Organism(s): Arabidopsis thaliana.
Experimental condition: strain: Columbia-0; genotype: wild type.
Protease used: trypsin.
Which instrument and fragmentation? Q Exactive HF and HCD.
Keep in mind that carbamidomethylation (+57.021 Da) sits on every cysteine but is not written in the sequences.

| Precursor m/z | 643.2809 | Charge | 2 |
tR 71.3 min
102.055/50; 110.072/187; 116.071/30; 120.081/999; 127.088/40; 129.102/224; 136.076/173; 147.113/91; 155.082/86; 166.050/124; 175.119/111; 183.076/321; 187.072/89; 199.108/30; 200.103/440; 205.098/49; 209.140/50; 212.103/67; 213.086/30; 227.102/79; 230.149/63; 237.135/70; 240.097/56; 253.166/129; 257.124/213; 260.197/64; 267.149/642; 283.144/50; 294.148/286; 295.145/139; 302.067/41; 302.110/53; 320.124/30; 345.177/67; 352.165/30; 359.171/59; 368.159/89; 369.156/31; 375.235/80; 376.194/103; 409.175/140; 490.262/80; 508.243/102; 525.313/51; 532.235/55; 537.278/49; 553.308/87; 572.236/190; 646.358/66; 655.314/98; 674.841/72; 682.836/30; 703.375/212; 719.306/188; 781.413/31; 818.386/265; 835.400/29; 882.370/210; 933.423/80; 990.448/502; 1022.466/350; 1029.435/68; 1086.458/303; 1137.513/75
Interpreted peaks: 147.113 (y1+ +K), 294.148 (y2+ +M(ox)), 409.175 (y3+ +D), 572.236 (y4+ +Y), 719.306 (y5+ +F), 882.370 (y6+ +Y), 1029.435 (y7+ +F), 1086.458 (y8+ +G), 200.103 (b2+ +AQ), 257.124 (b3+ +G), 129.102 (y1-H2O+), 230.149 (y2-CH4SO+), 345.177 (y3-CH4SO+), 508.243 (y4-CH4SO+), 1022.466 (y8-CH4SO+), 183.076 (b2-NH3+), 240.097 (b3-NH3+), 205.098 (GF internal), 368.159 (GFY internal), 120.081 (immonium F), 136.076 (immonium Y)
Peptide matches:
1. AQGFYFYDM(ox)K 0.99
Elemental formula: C61H80N12O17S
Calculated mass: 1284.5485 Da
Share of listed intensity explained: 52%
Backbone bonds with an ion: 8 of 9
Observed mass: 1284.547 Da